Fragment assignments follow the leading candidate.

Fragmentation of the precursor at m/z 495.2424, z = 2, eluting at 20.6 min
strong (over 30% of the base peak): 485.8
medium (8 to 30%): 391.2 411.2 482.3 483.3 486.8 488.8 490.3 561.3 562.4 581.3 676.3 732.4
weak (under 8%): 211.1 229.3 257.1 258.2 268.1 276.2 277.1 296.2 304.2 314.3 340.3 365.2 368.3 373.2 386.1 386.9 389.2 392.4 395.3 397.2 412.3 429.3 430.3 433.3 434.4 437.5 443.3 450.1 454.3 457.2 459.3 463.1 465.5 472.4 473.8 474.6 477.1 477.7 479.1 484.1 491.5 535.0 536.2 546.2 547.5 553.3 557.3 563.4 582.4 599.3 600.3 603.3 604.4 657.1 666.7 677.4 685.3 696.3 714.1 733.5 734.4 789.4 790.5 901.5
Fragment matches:
ion	m/z
y2	276.2
y3	391.2
y4	490.3
y5	561.3
y6	676.3
y7^2	395.3
b3-18	296.2
b4-18	411.2
b5-18	482.3
b6-18	581.3
precursor-18^2	485.8
y3+i	392.4
b4-18+i	412.3
y4+i	491.5
b6-18+i	582.4
y6+i	677.4
Candidate peptides:
- EALDAVDEK, very strong
Elemental formula: C41H68N10O18 | Theoretical neutral mass: 988.4713 Da | Precursor error: -1.1 ppm | Intensity explained: 59% | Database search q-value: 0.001 | Precursor neutral mass: 988.470 Da

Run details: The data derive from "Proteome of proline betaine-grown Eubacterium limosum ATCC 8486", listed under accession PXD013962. Sample origin: Eubacterium limosum. The study asks which enzymes let the human gut acetogen Eubacterium limosum demethylate proline betaine to N-methyl proline. Cells grown on defined medium with proline betaine were profiled by proteomics, and the proteomes were compared with lactate-grown cells to find the proline betaine:tetrahydrofolate methyltransferase system. The sample: strain: ATCC 8486; material: cells; medium: defined medium with 50 mM proline betaine; treatment: growth substrate proline betaine. The peptides come from proteins digested with trypsin. Acquisition was done on Orbitrap Fusion. MS2 resolution: low (0.5 m/z tolerance).